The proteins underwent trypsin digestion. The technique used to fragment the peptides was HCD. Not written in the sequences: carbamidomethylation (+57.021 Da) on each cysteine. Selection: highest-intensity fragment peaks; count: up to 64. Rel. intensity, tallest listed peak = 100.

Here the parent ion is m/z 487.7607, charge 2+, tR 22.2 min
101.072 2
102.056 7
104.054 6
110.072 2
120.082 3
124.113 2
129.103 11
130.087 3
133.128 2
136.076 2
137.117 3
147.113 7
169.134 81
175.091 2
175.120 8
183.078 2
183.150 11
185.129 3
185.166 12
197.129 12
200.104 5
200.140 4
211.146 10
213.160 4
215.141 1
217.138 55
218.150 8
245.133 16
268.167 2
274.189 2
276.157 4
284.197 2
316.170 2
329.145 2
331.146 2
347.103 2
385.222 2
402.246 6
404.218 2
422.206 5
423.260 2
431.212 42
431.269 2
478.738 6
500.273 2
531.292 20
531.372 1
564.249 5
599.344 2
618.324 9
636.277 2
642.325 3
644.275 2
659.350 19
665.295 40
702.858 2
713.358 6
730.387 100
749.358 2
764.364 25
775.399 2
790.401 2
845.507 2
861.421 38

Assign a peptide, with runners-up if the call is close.
LMAQEQVR - 99%

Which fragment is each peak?
175.120 → y1 +R
274.189 → y2 +V
402.246 → y3 +Q
531.292 → y4 +E
659.350 → y5 +Q
730.387 → y6 +A
861.421 → y7 +M
431.212 → y7++
245.133 → b2 +LM
316.170 → b3 +A
385.222 → y3-NH3
642.325 → y5-NH3
713.358 → y6-NH3
422.206 → y7-H2O++
217.138 → a2
200.104 → int. AQ
329.145 → int. AQE
331.146 → int. MAQ
101.072 → Imm-Q
102.056 → Imm-E
104.054 → Imm-M

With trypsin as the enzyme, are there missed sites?
No site was missed.

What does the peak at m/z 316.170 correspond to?
That peak, m/z 316.170, is b3: the first 3 residues (LMA), charge 1+.

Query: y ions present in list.
y1, y2, y3, y4, y5, y6 and y7.